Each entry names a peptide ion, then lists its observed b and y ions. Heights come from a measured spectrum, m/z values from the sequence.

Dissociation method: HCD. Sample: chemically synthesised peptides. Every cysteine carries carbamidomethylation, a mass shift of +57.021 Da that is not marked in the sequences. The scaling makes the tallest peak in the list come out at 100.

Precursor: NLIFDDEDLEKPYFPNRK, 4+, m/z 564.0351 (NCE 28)
147.113=4.0 <y1>
228.134=49.8 <b2>
257.658=8.4 <y4++>
331.193=2.1 <y5++>
341.218=27.4 <b3>
417.257=1.7 <y3>
431.243=2.3 <y10+++>
461.251=15.1 <y7++>
469.586=2.6 <y11+++>
512.600=1.2 <y12+++>
514.310=33.4 <y4>
525.298=9.4 <y8++>
550.942=5.9 <y13+++>
589.285=10.0 <y14+++>
589.819=10.2 <y9++>
638.307=64.2 <y15+++>
646.362=13.4 <y10++>
661.378=7.8 <y5>
676.002=25.0 <y16+++>
703.875=30.2 <y11++>
713.697=1.2 <y17+++>
768.396=17.1 <y12++>
824.441=3.4 <y6>
825.910=49.5 <y13++>
883.423=100.0 <y14++>
921.494=24.8 <y7>
956.957=48.9 <y15++>
1049.589=2.8 <y8>
1178.632=1.7 <y9>

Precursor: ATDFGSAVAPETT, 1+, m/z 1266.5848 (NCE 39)
120.066=24.9 <y1>
173.092=42.2 <b2>
221.113=43.4 <y2>
288.119=100.0 <b3>
350.156=9.9 <y3>
435.187=19.7 <b4>
447.209=81.2 <y4>
492.209=20.5 <b5>
579.241=26.2 <b6>
650.278=22.8 <b7>
749.346=2.3 <b8>

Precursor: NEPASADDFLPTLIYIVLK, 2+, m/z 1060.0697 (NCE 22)
244.093=4.6 <b2>
260.197=2.8 <y2>
359.265=3.8 <y3>
412.183=4.5 <b4>
472.349=1.0 <y4>
499.215=1.7 <b5>
570.252=1.4 <b6>
635.413=3.6 <y5>
685.279=1.0 <b7>
800.306=1.8 <b8>
810.966=1.1 <y14++>
938.527=100.0 <y17++>
947.374=3.2 <b9>
1172.765=8.8 <y10>
1319.834=4.9 <y11>
1434.861=3.7 <y12>
1549.888=9.3 <y13>
1620.925=8.2 <y14>
1707.957=4.6 <y15>
1876.047=1.7 <y17>

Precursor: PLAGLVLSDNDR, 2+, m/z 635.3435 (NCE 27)
175.119=11.1 <y1>
211.144=74.0 <b2>
282.181=46.7 <b3>
290.146=1.4 <y2>
339.203=31.1 <b4>
404.189=13.8 <y3>
452.287=56.7 <b5>
519.216=11.7 <y4>
530.275=2.7 <y10++>
551.355=44.1 <b6>
586.817=3.7 <y11++>
606.248=52.6 <y5>
664.439=13.2 <b7>
719.332=88.4 <y6>
751.471=2.1 <b8>
818.400=82.9 <y7>
931.484=18.0 <y8>
988.506=45.5 <y9>
1059.543=100.0 <y10>
1095.568=2.9 <b11>
1172.627=14.4 <y11>

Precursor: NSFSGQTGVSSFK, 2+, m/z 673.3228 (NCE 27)
147.113=4.9 <y1>
202.082=28.1 <b2>
294.181=4.7 <y2>
349.151=27.6 <b3>
381.213=6.8 <y3>
436.183=7.9 <b4>
468.245=24.0 <y4>
567.314=3.3 <y5>
572.785=15.9 <y11++>
616.301=4.9 <y12++>
624.335=21.5 <y6>
725.383=26.9 <y7>
853.441=9.0 <y8>
910.463=54.1 <y9>
997.495=100.0 <y10>
1144.563=46.7 <y11>
1231.595=1.6 <y12>

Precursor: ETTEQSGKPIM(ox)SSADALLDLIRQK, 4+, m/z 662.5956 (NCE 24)
147.113=7.5 <y1>
231.098=18.2 <b2>
329.224=2.6 <y5++>
386.737=1.8 <y6++>
431.272=1.6 <y3>
443.279=2.1 <y7++>
461.188=2.9 <b4>
499.821=1.5 <y8++>
526.284=3.4 <y14+++>
535.340=2.1 <y9++>
544.357=1.9 <y4>
596.329=31.0 <y16+++>
628.372=3.8 <y11++>
639.028=4.0 <y17+++>
658.035=45.0 <y18+++>
671.888=4.6 <y12++>
687.045=100.0 <y19+++>
715.404=19.9 <y13++>
729.732=67.7 <y20+++>
772.468=4.8 <y6>
772.746=19.1 <y21+++>
788.922=14.5 <y14++>
806.428=37.3 <y22+++>
834.423=3.3 <b23+++>
840.111=3.1 <y23+++>
845.464=5.4 <y15++>
893.990=16.6 <y16++>

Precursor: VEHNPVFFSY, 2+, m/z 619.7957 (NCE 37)
182.081=100.0 <y1>
229.118=1.3 <b2>
269.113=78.4 <y2>
289.140=2.6 <b5++>
338.674=2.3 <b6++>
366.177=45.2 <b3>
416.182=2.9 <y3>
480.220=83.1 <b4>
577.273=27.5 <b5>
676.341=38.1 <b6>
759.371=0.6 <y6>
823.410=24.5 <b7>
970.478=4.0 <b8>
1057.510=0.7 <b9>